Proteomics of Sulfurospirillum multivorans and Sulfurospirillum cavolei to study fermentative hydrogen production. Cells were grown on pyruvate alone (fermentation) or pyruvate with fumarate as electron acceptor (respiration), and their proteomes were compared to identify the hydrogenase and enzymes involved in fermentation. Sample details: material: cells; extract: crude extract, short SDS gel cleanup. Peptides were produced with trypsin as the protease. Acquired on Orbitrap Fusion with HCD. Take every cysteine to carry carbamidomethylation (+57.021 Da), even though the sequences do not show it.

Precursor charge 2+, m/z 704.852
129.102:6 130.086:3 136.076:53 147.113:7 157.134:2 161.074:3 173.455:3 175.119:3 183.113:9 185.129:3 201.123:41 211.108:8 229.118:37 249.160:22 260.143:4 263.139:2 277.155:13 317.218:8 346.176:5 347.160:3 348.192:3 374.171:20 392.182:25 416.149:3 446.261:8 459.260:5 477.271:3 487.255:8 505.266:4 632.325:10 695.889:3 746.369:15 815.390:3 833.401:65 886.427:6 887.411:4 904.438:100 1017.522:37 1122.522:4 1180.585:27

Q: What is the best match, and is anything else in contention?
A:
1) EVYLASNGEEGLK 99%

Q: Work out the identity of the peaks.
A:
129.10 y1-H2O+
130.09 y1-NH3+
136.08 imm Y
147.11 y1+
157.13 internal-LA-CO
185.13 internal-LA
201.12 a2+
211.11 b2-H2O+
229.12 b2+
249.16 internal-YL-CO
263.14 internal-VY
277.16 internal-YL
317.22 y3+
348.19 internal-YLA
374.17 b3-H2O+
392.18 b3+
446.26 y4+
477.27 a4+
487.26 b4-H2O+
505.27 b4+
632.33 y6+
746.37 y7+
815.39 y8-H2O+
833.40 y8+
886.43 y9-H2O+
887.41 y9-NH3+
904.44 y9+
1017.52 y10+
1180.59 y11+

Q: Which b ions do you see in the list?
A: b2, b3 and b4.